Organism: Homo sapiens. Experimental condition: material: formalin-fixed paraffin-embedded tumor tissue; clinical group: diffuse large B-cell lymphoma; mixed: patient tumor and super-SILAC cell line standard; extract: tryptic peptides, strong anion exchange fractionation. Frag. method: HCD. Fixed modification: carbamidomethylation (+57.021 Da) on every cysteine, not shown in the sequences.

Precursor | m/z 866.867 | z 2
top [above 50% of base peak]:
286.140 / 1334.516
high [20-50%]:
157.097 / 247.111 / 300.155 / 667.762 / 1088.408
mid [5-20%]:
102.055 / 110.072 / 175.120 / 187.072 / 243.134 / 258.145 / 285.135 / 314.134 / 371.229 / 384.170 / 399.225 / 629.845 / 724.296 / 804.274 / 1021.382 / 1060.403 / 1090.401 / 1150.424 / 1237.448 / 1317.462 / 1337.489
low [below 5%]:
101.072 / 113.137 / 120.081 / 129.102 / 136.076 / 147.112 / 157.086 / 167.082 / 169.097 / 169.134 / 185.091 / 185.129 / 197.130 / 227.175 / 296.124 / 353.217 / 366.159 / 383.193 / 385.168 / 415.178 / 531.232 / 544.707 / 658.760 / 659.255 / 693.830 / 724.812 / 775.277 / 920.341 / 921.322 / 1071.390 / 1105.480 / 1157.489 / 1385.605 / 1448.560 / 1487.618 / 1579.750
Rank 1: VGELPSETCNDFHPM, firm
Formula: C73H109N19O26S2; Calculated monoisotopic mass: 1731.7233 Da; Matched intensity: 76%; Cleavages seen: 10 of 14; Protein match: Engulfment and cell motility protein 1 (ELMO1, Q92556); Residues the ladder does not order: V1-G2, C9-D11, P14-M15
Ion assignments: 102.055 (Imm-E); 110.072 (Imm-H); 120.081 (Imm-F); 129.102 (a2+); 157.097 (b2+); 167.082 (internal PS-H2O); 185.091 (internal PS); 187.072 (internal GE); 243.134 (internal EL); 247.111 (y2+); 258.145 (a3+); 285.135 (internal FH); 286.140 (b3+); 296.124 (internal PSE-H2O); 300.155 (internal GEL); 314.134 (internal PSE); 366.159 (y3-H2O+); 371.229 (a4+); 384.170 (y3+); 399.225 (b4+); 531.232 (y4+); 658.760 (y11-H2O++); 659.255 (y11-NH3++); 667.762 (y11++); 724.296 (y12++); 920.341 (y7+); 1021.382 (y8+); 1150.424 (y9+); 1237.448 (y10+); 1334.516 (y11+)